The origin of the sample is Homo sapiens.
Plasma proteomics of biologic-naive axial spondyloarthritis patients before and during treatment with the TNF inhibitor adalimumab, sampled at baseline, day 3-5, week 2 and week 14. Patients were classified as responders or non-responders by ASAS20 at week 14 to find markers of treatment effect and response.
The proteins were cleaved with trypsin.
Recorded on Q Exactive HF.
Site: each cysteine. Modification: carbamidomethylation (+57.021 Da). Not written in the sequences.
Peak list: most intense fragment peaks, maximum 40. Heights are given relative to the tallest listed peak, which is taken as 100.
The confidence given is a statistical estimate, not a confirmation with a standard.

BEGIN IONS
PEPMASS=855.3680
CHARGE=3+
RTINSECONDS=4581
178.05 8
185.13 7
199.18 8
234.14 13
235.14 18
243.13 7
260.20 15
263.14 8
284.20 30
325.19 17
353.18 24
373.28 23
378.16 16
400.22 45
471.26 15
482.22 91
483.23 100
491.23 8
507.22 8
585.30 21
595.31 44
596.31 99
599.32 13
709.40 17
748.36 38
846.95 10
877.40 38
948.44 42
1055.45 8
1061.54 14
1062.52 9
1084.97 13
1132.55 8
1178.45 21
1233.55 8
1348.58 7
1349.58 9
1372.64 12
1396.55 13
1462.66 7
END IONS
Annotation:
- y2 +SK, 234.14
- y4 +P(ox)C, 507.22
- y9, 1055.45
- b2 +VY, 263.14
- b3 +D, 378.16
- b9, 1178.45
- b11 +FA, 1396.55
- a2, 235.14
Best hit: VYDYYETDEFAIAEYNAP(ox)CSK - 30%